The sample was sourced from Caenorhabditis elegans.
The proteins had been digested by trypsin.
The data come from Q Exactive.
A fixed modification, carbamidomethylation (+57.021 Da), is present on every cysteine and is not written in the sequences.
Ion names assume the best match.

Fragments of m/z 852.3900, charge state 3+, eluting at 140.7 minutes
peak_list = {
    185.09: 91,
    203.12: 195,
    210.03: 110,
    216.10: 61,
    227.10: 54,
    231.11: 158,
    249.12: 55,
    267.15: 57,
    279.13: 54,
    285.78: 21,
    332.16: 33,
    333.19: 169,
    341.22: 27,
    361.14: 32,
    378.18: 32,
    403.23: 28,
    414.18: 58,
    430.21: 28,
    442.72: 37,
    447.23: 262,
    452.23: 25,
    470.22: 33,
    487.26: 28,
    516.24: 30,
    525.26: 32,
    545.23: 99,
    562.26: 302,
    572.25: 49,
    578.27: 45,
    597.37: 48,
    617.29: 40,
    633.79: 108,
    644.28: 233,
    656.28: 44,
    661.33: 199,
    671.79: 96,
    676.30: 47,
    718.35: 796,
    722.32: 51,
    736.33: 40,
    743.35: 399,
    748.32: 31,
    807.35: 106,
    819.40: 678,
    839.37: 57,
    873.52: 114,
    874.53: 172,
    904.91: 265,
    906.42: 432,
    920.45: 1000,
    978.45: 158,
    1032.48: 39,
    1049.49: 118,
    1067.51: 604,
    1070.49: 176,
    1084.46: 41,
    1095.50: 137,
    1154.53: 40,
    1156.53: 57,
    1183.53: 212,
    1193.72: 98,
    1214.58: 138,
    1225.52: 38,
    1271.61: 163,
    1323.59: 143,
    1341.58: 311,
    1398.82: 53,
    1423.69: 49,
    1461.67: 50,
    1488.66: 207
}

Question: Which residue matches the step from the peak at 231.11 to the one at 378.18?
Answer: Gap of 147.07 observed, consistent with residue mass 147.07 for phenylalanine (F).

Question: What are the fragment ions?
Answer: 333.19: y2+; 447.23: y3+; 562.26: y4+; 661.33: y5+; 718.35: y6+; 819.40: y7+; 920.45: y8+; 1067.51: y9+; 1214.58: y10+; 1271.61: y11+; 231.11: b2+; 378.18: b3+; 644.28: b5+; 743.35: b6+; 906.42: b7+; 1341.58: b11+; 1488.66: b12+; 430.21: y3-NH3+; 545.23: y4-NH3+; 1049.49: y9-H2O+; 525.26: y9-H2O++; 1154.53: y19-NH3++; 633.79: b10-H2O++; 1323.59: b11-H2O+; 203.12: a2+; 216.10: internal NT; 249.12: internal FT; 414.18: internal FEH

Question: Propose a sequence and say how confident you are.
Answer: VMFEHVYYNTGFFTTGVDNWK
Assignment confidence: secure, 99%
Could also be: none close

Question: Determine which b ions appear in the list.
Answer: b2, b3, b5, b6, b7, b11 and b12.

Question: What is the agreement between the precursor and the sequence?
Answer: m/z (calc) = 852.3949; error = -5.7 ppm.

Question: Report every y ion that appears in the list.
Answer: y2, y3, y4, y5, y6, y7, y8, y9, y10 and y11.